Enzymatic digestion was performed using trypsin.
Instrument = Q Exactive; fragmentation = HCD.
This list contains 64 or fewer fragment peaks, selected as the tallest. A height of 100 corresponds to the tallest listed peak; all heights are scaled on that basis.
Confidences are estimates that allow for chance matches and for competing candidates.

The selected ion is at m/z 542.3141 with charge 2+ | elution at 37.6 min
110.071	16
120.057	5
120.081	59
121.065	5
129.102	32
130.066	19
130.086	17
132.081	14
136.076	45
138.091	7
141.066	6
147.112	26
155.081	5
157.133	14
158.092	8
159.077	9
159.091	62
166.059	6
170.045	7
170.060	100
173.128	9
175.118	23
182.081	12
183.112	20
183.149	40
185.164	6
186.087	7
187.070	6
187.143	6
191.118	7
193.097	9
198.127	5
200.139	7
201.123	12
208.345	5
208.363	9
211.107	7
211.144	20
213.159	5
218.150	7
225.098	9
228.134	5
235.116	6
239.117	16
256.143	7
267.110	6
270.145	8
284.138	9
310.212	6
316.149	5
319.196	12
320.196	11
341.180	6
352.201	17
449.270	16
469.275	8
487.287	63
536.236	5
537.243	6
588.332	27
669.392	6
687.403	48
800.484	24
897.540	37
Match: WPIVTPATAK
Reliability: 99%
PTMs: none
Molecular formula: C52H82N12O13
Theoretical neutral mass: 1082.6124 Da
Error: +1.1 ppm
Share of listed intensity explained: 42%
Backbone bonds with an ion: 8 of 9
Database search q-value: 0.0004
Neutral mass: 1082.614 Da
Order not fixed by the main ion series: P6-A7
Peak assignments:
110.071	16 unassigned
120.057	5 unassigned
120.081	59 unassigned
121.065	5 unassigned
129.102	32 y1-H2O
130.066	19 unassigned
130.086	17 y1-NH3
132.081	14 unassigned
136.076	45 unassigned
138.091	7 unassigned
141.066	6 unassigned
147.112	26 y1
155.081	5 unassigned
157.133	14 unassigned
158.092	8 unassigned
159.077	9 unassigned
159.091	62 W immonium
166.059	6 unassigned
170.045	7 unassigned
170.060	100 unassigned
173.128	9 unassigned
175.118	23 unassigned
182.081	12 unassigned
183.112	20 unassigned
183.149	40 unassigned
185.164	6 unassigned
186.087	7 unassigned
187.070	6 unassigned
187.143	6 unassigned
191.118	7 unassigned
193.097	9 unassigned
198.127	5 unassigned
200.139	7 y2-H2O
201.123	12 y2-NH3
208.345	5 unassigned
208.363	9 unassigned
211.107	7 unassigned
211.144	20 unassigned
213.159	5 unassigned
218.150	7 y2
225.098	9 unassigned
228.134	5 unassigned
235.116	6 unassigned
239.117	16 unassigned
256.143	7 a2
267.110	6 unassigned
270.145	8 int TPA
284.138	9 b2
310.212	6 int PIV
316.149	5 unassigned
319.196	12 y3
320.196	11 unassigned
341.180	6 int PATA
352.201	17 unassigned
449.270	16 y9++
469.275	8 y5-H2O
487.287	63 y5
536.236	5 unassigned
537.243	6 unassigned
588.332	27 y6
669.392	6 y7-H2O
687.403	48 y7
800.484	24 y8
897.540	37 y9